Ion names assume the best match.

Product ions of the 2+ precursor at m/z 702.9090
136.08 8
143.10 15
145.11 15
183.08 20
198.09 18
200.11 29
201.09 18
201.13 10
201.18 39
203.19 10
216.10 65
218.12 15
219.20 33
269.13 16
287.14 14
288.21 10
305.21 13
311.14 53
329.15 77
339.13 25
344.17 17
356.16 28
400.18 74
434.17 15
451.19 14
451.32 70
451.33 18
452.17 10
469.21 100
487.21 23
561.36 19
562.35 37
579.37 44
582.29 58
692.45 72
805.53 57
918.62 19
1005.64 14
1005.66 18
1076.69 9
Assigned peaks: y1 = 451.32 | y2 = 579.37 | y3 = 692.45 | y4 = 805.53 | y5 = 918.62 | y6 = 1005.66 | y7 = 1076.69 | b3 = 329.15 | b4 = 400.18 | b5 = 487.21 | y2-H2O = 561.36 | y2-NH3 = 562.35 | b3-H2O = 311.14 | b5-H2O = 469.21 | b6-H2O = 582.29 | whole tag = 305.21
Rank 1: [+42.0106]-ASQASLLLQK[+304.2054] 0.99
Formula: C55[13C]7H109N16[15N]O19
Monoisotopic mass: 1403.8291 Da
Intensity explained: 61%
Bonds covered: 7 of 9
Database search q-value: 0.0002
Protein match: E2 ubiquitin-conjugating enzyme (Ahy_A03g016760, Q06H22)
Protein positions: 2-11
Taxon: Arachis hypogaea
Precursor neutral mass: 1403.803 Da
Residues the ladder does not order: A1-Q3

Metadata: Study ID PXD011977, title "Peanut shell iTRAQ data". The sample was prepared from Arachis hypogaea. Sample conditions: run type: fraction series; material: shell; extract: high-pH reversed-phase peptide fraction; itraq channels: mixed treatment conditions. Digest: trypsin. MS/MS acquired on TripleTOF 5600.